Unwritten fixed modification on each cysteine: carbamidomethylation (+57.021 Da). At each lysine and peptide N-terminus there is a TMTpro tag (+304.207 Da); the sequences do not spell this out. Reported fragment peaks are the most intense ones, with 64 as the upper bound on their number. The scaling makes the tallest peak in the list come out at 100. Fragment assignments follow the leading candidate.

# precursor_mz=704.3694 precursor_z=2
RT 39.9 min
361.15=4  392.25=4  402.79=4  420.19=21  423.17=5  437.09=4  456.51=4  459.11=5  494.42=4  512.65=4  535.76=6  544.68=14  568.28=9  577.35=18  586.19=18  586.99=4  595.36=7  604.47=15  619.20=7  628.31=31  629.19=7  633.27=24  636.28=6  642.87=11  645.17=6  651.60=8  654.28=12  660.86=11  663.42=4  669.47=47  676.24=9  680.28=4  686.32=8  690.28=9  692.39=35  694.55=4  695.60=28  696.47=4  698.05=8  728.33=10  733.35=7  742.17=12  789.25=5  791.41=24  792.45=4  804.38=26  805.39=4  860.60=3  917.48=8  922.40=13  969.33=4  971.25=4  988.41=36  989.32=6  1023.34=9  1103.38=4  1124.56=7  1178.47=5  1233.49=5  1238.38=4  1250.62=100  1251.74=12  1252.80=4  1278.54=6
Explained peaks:
- y9+, 988.41
- parent-H2O++, 695.60
- b5+, 804.38
- b1+, 420.19
- y5+, 604.47
- b4+, 690.28
- b6+, 917.48
- b3+, 619.20
- y9+ 13C, 989.32
- b9+, 1233.49
- b5+ 13C, 805.39
- a1+, 392.25
Peptide call: DQAANLMANR (0.99)
Modifications: only the fixed ones | Chemical formula: C51[13C]7H99N17[15N]2O19S | Mass error: -1.3 ppm | Explained intensity: 22% | Bond coverage: 6 of 9 | Protein match: Dystrophin (DMD, P11532) | Position in protein: 1736-1745 | Taxon: Homo sapiens | Stretches of unproven order: Q2-A3, M7-N9

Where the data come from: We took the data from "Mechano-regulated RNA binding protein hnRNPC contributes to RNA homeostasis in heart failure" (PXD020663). The origin of the sample is Homo sapiens. Digestion: trypsin. For these measurements the instrument was Orbitrap Fusion Lumos and fragmentation was done by CID. Fragment m/z values are accurate only to about 0.5.